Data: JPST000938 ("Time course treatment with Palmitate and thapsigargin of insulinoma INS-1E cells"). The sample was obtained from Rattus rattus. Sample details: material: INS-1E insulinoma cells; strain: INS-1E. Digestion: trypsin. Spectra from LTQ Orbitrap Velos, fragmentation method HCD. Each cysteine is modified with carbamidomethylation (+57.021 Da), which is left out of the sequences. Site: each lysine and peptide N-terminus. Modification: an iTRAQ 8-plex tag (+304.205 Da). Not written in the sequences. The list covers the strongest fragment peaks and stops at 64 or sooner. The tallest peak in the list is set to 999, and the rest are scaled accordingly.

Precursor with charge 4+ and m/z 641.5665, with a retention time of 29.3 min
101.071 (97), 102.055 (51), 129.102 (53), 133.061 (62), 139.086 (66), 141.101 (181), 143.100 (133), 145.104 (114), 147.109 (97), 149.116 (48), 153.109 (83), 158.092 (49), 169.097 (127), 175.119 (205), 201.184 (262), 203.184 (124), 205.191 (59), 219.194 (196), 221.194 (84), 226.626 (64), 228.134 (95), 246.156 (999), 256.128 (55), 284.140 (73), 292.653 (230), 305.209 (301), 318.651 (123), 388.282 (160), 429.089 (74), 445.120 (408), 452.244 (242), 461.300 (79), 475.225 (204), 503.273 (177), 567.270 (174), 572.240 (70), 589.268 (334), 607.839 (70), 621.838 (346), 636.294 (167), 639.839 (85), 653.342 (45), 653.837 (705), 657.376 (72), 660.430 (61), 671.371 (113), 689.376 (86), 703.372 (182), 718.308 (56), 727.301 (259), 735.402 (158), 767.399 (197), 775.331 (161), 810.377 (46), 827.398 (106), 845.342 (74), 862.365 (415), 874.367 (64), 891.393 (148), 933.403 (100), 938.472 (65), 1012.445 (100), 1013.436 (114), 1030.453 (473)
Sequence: M[Oxidation]DCFKVQPASGENGGDAR, 99%
Calculated monoisotopic mass: 2562.2416 Da; Matched intensity: 61%; Cleavages seen: 15 of 17; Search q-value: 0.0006; Protein match: Oxysterol-binding protein (Osbp, D4A9D8); Measured neutral mass: 2562.237 Da; Residues whose order the peaks leave open: G14-D16
Identified fragments: y2 246.156; b5^2 653.837; y11 1030.453; y9 862.365; y6 589.268; intact tag 305.209; b3 727.301; b1 452.244; y1 175.119; y5 475.225; b7^2 767.399; b6^2 703.372; int PA-CO 141.101; b2-CH4SO 503.273; b2 567.270; y8 775.331; int PA 169.097; y11-NH3 1013.436; y10 933.403; y11-H2O 1012.445; Imm-Q 101.071; int VQ 228.134; y9-NH3 845.342; y6-NH3 572.240; b4 874.367; int KVQ 660.430; y7 718.308; int PAS 256.128; Imm-E 102.055; y1-NH3 158.092; b4-CH4SO 810.377